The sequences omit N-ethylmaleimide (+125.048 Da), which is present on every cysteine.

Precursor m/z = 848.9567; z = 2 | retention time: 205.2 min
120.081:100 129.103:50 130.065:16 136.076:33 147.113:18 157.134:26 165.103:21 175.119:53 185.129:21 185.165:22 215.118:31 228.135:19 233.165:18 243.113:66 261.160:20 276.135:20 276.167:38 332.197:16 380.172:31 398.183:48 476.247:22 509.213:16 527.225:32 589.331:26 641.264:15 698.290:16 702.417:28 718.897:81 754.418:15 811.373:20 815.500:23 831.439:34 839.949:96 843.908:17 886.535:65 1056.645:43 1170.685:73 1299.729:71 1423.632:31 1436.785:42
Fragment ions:
120.081,imm. F
157.134,IA-CO internal
175.119,y1
185.129,IA internal
243.113,b2-H2O
276.167,y2
380.172,b3-H2O
398.183,b3
476.247,y4
509.213,b4-H2O
527.225,b4
589.331,y5
641.264,b5
698.290,b6
702.417,y6
718.897,y13++
754.418,y14++
811.373,b7
815.500,y7
839.949,p-H2O++
886.535,y8
1056.645,y10
1170.685,y11
1299.729,y12
1436.785,y13
Match: [Acetyl]-FAHENGIALIIAETR
Probability correct: 85%
Alternative assignments: anything else (confidence 15%)
PTMs: acetylation on the N-terminus | Chemical formula: C76H121N21O23 | Monoisotopic mass: 1695.8944 Da | Explained intensity: 74% | Cleavages seen: 13 of 14 | Precursor neutral mass: 1695.899 Da

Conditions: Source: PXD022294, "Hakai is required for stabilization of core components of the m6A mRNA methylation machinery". The sample under study is from Drosophila melanogaster. Sample details: strain: S2R+; material: cells; genotype: control knockdown (lacZ dsRNA). Digestion protease: trypsin. Which instrument and fragmentation? Q Exactive Plus and HCD.